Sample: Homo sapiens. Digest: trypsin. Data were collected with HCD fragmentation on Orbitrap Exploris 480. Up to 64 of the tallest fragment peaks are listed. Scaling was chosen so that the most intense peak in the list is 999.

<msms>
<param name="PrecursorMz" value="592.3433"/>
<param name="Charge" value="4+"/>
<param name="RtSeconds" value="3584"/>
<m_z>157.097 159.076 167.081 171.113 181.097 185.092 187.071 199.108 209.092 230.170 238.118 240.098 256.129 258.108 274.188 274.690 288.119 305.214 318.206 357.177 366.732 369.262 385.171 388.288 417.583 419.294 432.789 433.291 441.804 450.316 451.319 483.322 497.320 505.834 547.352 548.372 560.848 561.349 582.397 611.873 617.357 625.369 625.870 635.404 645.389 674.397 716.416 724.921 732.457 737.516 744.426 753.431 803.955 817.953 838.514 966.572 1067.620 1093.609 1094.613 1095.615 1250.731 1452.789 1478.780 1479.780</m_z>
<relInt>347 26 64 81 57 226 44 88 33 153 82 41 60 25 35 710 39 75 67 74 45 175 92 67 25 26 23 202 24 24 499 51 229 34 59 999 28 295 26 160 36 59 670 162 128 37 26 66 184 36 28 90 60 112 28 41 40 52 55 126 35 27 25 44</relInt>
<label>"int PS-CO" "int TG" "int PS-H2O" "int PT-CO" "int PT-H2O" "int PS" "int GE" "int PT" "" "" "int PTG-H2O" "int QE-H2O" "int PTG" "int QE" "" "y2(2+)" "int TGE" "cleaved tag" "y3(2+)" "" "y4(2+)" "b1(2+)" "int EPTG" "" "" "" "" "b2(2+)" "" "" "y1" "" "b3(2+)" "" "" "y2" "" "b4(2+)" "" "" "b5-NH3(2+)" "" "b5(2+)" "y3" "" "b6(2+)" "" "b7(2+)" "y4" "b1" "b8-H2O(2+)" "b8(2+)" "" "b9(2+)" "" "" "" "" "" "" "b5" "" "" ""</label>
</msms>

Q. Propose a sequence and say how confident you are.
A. (tmtpro)-K(tmtpro)QQQEPTGEPSPK(tmtpro)
Confidence: 99%

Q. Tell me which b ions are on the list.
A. b1, b2, b3, b4, b5, b6, b7, b8 and b9.

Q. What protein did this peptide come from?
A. High mobility group protein HMGI-C (HMGA2, P52926), residues 34 to 46.

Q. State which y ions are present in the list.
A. y1, y2, y3 and y4.

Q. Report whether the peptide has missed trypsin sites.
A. 1 missed, following K1.